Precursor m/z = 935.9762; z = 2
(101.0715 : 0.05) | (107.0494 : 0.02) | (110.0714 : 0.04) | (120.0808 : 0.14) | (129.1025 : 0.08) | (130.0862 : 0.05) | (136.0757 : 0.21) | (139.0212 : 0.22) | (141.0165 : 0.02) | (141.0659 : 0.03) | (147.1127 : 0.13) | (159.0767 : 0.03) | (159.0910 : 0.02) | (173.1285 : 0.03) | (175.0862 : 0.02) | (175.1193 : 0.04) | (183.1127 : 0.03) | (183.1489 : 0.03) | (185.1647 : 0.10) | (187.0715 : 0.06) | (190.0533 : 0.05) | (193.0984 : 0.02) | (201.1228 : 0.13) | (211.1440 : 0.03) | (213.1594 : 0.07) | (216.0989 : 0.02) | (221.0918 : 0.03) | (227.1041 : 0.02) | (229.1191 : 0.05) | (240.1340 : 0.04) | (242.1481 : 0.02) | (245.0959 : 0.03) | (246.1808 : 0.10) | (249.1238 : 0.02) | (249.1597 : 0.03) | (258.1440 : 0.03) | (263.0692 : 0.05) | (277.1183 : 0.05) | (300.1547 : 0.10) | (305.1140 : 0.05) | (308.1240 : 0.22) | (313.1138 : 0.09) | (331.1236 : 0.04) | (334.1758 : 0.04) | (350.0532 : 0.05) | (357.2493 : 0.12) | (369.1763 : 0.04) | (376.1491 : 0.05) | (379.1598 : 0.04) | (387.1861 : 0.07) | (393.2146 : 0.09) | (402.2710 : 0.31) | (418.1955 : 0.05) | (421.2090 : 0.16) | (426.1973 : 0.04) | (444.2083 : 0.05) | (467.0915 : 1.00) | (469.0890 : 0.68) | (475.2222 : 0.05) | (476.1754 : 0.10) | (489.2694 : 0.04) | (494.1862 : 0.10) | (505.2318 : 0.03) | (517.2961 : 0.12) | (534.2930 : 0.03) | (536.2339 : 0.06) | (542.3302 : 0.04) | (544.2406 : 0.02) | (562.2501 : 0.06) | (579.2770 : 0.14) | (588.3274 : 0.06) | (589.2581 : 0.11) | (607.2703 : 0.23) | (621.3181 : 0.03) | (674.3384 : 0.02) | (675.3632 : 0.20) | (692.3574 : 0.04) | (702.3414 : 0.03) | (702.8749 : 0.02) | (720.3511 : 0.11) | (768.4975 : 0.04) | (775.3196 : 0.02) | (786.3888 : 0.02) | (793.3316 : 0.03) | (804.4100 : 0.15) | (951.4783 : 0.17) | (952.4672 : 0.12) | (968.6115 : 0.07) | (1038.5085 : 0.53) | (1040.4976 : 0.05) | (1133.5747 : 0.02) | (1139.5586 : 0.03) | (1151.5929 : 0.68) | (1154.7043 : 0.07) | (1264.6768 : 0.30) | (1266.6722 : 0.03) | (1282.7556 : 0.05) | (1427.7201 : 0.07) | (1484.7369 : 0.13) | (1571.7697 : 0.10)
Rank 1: ADISGYILSFESADGVVK, firm
Precursor mass error: +1.0 ppm; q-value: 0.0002; Protein match: Tenascin isoform X1 (tncb, A0AC58JH92); Residues: 1522-1539; Protein's organism: Danio rerio; Neutral mass: 1869.938 Da; Order not fixed by the main ion series: A1-D2, G15-V16
Ions assigned: 147.11 = y1; 246.18 = y2; 402.27 = y4; 517.30 = y5; 588.33 = y6; 675.36 = y7; 804.41 = y8; 951.48 = y9; 1038.51 = y10; 1151.59 = y11; 1264.68 = y12; 187.07 = b2; 300.15 = b3; 387.19 = b4; 444.21 = b5; 607.27 = b6; 720.35 = b7; 129.10 = y1-H2O; 130.09 = y1-NH3; 1133.57 = y11-H2O; 369.18 = b4-H2O; 426.20 = b5-H2O; 589.26 = b6-H2O; 702.34 = b7-H2O; 159.08 = a2; 579.28 = a6; 692.36 = a7; 173.13 = int(IS-CO); 183.11 = int(IS-H2O); 193.10 = int(GY-CO); 201.12 = int(IS); 221.09 = int(GY); 229.12 = int(DI); 240.13 = int(ISG-H2O); 249.12 = int(FE-CO); 258.14 = int(ISG); 277.12 = int(FE); 308.12 = int(SGY); 331.12 = int(SADG); 334.18 = int(GYI); 421.21 = int(ISGY); 120.08 = Imm-F; 136.08 = Imm-Y

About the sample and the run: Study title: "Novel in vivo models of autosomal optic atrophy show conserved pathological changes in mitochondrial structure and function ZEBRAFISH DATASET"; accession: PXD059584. The sample under study is from Danio rerio. Experimental condition: material: larval heads. Digested with trypsin. What were the spectra measured on? Q Exactive. Note that fragments of known charge are reported as if singly charged.